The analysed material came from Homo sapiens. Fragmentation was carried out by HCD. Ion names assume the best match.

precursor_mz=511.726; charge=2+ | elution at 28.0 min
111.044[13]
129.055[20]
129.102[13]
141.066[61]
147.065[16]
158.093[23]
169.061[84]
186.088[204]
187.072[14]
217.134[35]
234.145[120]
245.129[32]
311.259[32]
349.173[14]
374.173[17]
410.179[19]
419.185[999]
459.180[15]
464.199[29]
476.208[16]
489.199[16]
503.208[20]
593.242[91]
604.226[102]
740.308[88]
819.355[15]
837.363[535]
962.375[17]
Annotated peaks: 234.145 y2 +SK; 349.173 y3 +D; 464.199 y4 +D; 593.242 y5 +E; 740.308 y6 +F; 837.363 y7 +P; 419.185 y7^2; 476.208 y8^2 +N; 186.088 b2 +AN; 129.102 y1-H2O; 819.355 y7-H2O; 410.179 y7-H2O^2; 169.061 b2-NH3; 158.093 a2; 503.208 precursor-NH3^2; 217.134 int(PF-CO); 245.129 int(PF); 374.173 int(PFE); 489.199 int(PFED); 604.226 int(PFEDD)
Top hit: ANPFEDDSK
Confidence: almost certain, 99%
Chemical formula: C43H63N11O18 | Monoisotopic mass: 1021.4353 Da | Share of listed intensity explained: 93% | Bond coverage: 7 of 8 | Organism: Homo sapiens | Observed mass: 1021.437 Da